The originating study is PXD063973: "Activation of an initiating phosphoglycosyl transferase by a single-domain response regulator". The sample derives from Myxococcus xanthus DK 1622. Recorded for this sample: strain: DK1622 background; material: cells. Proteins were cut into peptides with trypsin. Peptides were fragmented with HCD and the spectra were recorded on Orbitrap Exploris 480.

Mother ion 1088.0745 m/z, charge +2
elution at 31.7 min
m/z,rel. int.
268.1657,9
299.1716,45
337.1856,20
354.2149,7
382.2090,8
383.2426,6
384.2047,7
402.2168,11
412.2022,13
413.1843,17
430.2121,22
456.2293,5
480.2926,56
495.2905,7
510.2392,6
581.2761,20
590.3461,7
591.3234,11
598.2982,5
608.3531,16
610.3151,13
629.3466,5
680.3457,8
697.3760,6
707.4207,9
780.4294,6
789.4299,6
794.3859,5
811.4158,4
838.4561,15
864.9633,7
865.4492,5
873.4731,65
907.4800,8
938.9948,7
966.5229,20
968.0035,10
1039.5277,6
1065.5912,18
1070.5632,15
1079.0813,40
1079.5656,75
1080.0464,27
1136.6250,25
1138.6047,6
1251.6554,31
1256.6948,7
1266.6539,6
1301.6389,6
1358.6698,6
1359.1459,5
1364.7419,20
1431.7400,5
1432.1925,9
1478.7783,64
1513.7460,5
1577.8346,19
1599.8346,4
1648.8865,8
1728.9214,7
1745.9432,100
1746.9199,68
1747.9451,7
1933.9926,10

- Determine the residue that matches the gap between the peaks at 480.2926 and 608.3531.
  The interval measures 128.0605 and matches glutamine (Q), residue mass 128.0586.

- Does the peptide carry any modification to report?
  None to report.

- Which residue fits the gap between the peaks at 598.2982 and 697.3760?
  With a residue mass of 99.0684, valine (V) matches the gap of 99.0778.

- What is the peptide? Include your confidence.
  QLGMPAVNLDAVQMVQPHVK, probability 0.99

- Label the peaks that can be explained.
  y3 at 383.2426; y4 at 480.2926; y5 at 608.3531; y6 at 707.4207; y7 at 838.4561; y8 at 966.5229; y9 at 1065.5912; y10 at 1136.6250; y11 at 1251.6554; y12 at 1364.7419; y13 at 1478.7783; y14 at 1577.8346; y14^2 at 789.4299; y15 at 1648.8865; y16 at 1745.9432; y16^2 at 873.4731; y17^2 at 938.9948; y18 at 1933.9926; b3 at 299.1716; b4 at 430.2121; b6 at 598.2982; b7 at 697.3760; b8 at 811.4158; b10 at 1039.5277; y5-NH3 at 591.3234; y14-H2O^2 at 780.4294; y16-NH3 at 1728.9214; y16-NH3^2 at 864.9633; b4-H2O at 412.2022; b4-NH3 at 413.1843; b5-NH3 at 510.2392; b6-NH3 at 581.2761; b7-NH3 at 680.3457; b8-NH3 at 794.3859; b9-NH3 at 907.4800; a4 at 402.2168; parent-H2O^2 at 1079.0813; parent-NH3^2 at 1079.5656; int(PAV) at 268.1657; int(PAVN) at 382.2090; int(MVQP) at 456.2293; int(PAVNL) at 495.2905

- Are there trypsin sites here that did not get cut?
  Zero missed sites.

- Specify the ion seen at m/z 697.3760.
  m/z 697.3760 is due to b7, that is, the first 7 residues (QLGMPAV), charge 1+.

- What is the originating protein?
  General secretion pathway protein E, N-terminal domain protein (MXAN_4667, Q1D3E0), residues 57 to 76.